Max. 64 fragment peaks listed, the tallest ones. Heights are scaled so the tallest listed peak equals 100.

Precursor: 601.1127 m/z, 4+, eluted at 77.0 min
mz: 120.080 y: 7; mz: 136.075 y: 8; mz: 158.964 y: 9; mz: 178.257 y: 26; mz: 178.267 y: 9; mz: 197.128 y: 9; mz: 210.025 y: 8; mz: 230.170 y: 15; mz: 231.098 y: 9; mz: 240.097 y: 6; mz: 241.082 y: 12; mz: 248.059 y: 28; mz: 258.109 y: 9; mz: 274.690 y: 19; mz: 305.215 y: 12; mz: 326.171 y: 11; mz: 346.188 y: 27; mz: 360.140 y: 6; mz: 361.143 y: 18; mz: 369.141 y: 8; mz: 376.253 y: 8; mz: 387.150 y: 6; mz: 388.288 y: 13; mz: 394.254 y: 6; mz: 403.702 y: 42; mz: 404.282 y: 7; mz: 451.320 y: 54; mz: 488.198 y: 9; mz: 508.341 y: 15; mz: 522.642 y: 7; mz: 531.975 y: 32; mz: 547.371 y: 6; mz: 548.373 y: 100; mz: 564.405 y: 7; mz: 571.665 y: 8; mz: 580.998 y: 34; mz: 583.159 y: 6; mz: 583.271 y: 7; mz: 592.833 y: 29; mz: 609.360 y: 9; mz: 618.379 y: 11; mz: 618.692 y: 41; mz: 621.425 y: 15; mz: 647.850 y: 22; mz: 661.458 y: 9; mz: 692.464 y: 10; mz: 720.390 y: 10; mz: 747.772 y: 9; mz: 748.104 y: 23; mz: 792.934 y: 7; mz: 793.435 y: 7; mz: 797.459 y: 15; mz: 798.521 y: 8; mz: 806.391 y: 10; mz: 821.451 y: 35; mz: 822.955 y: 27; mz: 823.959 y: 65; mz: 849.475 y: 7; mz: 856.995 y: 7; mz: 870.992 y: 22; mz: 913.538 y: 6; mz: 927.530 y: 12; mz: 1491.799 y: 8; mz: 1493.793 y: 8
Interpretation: (tmtpro)-RDDDIIK(tmtpro)EFLPK(tmtpro) (very high, 99%)
Elemental formula: C91[13C]21H184N20[15N]6O30
Calculated monoisotopic mass: 2400.4198 Da
Mass error: +0.8 ppm
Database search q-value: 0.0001
From protein: Lipid droplet-associated hydrolase (Ldah, Q8BVA5)
Position in protein: 252-263
Observed mass: 2400.422 Da
Residues the ladder does not order: R1-D3, I5-E8
Labelled peaks:
mz: 120.080 y: 7 ann: immonium F; mz: 136.075 y: 8 ann: ?; mz: 158.964 y: 9 ann: ?; mz: 178.257 y: 26 ann: ?; mz: 178.267 y: 9 ann: ?; mz: 197.128 y: 9 ann: ?; mz: 210.025 y: 8 ann: ?; mz: 230.170 y: 15 ann: ?; mz: 231.098 y: 9 ann: ?; mz: 240.097 y: 6 ann: ?; mz: 241.082 y: 12 ann: ?; mz: 248.059 y: 28 ann: ?; mz: 258.109 y: 9 ann: ?; mz: 274.690 y: 19 ann: y2²⁺; mz: 305.215 y: 12 ann: tag ion; mz: 326.171 y: 11 ann: ?; mz: 346.188 y: 27 ann: b3²⁺; mz: 360.140 y: 6 ann: ?; mz: 361.143 y: 18 ann: ?; mz: 369.141 y: 8 ann: ?; mz: 376.253 y: 8 ann: ?; mz: 387.150 y: 6 ann: ?; mz: 388.288 y: 13 ann: ?; mz: 394.254 y: 6 ann: ?; mz: 403.702 y: 42 ann: b4²⁺; mz: 404.282 y: 7 ann: ?; mz: 451.320 y: 54 ann: y1; mz: 488.198 y: 9 ann: ?; mz: 508.341 y: 15 ann: ?; mz: 522.642 y: 7 ann: ?; mz: 531.975 y: 32 ann: b8³⁺; mz: 547.371 y: 6 ann: ?; mz: 548.373 y: 100 ann: y2; mz: 564.405 y: 7 ann: ?; mz: 571.665 y: 8 ann: ?; mz: 580.998 y: 34 ann: b9³⁺; mz: 583.159 y: 6 ann: ?; mz: 583.271 y: 7 ann: ?; mz: 592.833 y: 29 ann: ?; mz: 609.360 y: 9 ann: ?; mz: 618.379 y: 11 ann: ?; mz: 618.692 y: 41 ann: b10³⁺; mz: 621.425 y: 15 ann: ?; mz: 647.850 y: 22 ann: ?; mz: 661.458 y: 9 ann: y3; mz: 692.464 y: 10 ann: ?; mz: 720.390 y: 10 ann: ?; mz: 747.772 y: 9 ann: ?; mz: 748.104 y: 23 ann: ?; mz: 792.934 y: 7 ann: ?; mz: 793.435 y: 7 ann: ?; mz: 797.459 y: 15 ann: b8²⁺; mz: 798.521 y: 8 ann: y8²⁺; mz: 806.391 y: 10 ann: b4; mz: 821.451 y: 35 ann: ?; mz: 822.955 y: 27 ann: ?; mz: 823.959 y: 65 ann: ?; mz: 849.475 y: 7 ann: ?; mz: 856.995 y: 7 ann: ?; mz: 870.992 y: 22 ann: b9²⁺; mz: 913.538 y: 6 ann: ?; mz: 927.530 y: 12 ann: b10²⁺; mz: 1491.799 y: 8 ann: ?; mz: 1493.793 y: 8 ann: ?

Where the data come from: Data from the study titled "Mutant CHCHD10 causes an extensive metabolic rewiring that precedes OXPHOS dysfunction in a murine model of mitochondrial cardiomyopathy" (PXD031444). The sample was obtained from Mus musculus. Recorded for this sample: material: heart. Peptides were produced with trypsin as the protease. Data were collected with HCD fragmentation on Orbitrap Fusion Lumos.